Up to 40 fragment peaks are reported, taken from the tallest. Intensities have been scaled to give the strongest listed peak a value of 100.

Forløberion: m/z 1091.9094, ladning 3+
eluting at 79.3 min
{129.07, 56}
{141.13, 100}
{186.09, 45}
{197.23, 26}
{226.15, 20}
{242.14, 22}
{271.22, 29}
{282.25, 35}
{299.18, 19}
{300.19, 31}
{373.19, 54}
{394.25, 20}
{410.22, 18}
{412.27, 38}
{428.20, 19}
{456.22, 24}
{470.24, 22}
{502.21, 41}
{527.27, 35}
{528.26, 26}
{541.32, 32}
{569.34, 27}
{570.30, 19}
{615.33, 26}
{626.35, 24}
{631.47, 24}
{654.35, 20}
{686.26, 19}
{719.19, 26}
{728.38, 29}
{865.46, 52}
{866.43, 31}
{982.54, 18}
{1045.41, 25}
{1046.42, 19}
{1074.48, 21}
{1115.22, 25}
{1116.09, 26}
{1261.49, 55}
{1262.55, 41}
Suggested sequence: K(cam)IIDVSGC(cam)DPQTTLLEGKPLADHLLEPTR 30% or (cam)-KIIDVSGC(cam)DPQTTLLEGKPLADHLLEPTR 10%
Neutral mass: 3272.706 Da
Annotated peaks under the best match: 373.19: y3; 502.21: y4; 615.33: y5; 728.38: y6; 865.46: y7; 1261.49: y11; 631.47: y11 2+; 1115.22: y20 2+; 299.18: b2; 412.27: b3; 527.27: b4; 626.35: b5; 1045.41: b9; 686.26: b12 2+; 394.25: b3-H2O; 271.22: a2; 866.43: y7 isotope; 1046.42: b9 isotope; 1262.55: y11 isotope

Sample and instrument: Source organism: Salmonella phage SPN3US. Experimental condition: material: cells; medium: M9CA medium with glucose. Proteolysis: trypsin. Which instrument? Orbitrap Fusion Lumos. Expect fragment mass errors of up to 0.5 m/z.